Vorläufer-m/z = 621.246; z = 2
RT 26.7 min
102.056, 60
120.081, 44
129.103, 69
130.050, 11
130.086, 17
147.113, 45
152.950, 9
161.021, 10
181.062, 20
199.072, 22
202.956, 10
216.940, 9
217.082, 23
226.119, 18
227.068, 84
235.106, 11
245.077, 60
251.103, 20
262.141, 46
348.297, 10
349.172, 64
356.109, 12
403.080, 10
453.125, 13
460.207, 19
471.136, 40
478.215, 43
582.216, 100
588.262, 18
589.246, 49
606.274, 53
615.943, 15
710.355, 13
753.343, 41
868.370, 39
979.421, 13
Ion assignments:
147.11 → y(1) +K
262.14 → y(2) +N(deam)
349.17 → y(3) +S
478.22 → y(4) +E
606.27 → y(5) +Q
753.34 → y(6) +F
868.37 → y(7) +D
245.08 → b(2) +ED
129.10 → y(1)-H2O
130.09 → y(1)-NH3
460.21 → y(4)-H2O
588.26 → y(5)-H2O
589.25 → y(5)-NH3
227.07 → b(2)-H2O
356.11 → b(3)-H2O
471.14 → b(4)-H2O
102.06 → a(1)
217.08 → a(2)
120.08 → F immonium
Likeliest peptide: EDEDFQESN(deam)K (confidence 0.99)
Modified residues: deamidation on N9; Formula: C50H72N12O25; Monoisotopic mass: 1240.4732 Da; Share of listed intensity explained: 72%; Backbone bonds with an ion: 8 of 9; From protein: Ceruloplasmin (CP, P00450); Location: 610-619; Residues whose order the peaks leave open: E1-D2

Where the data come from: The sample was sourced from Homo sapiens. The sample: method: Q Exactive, LC-MS/MS. Digestion: trypsin. MS2 fragmentation method: HCD.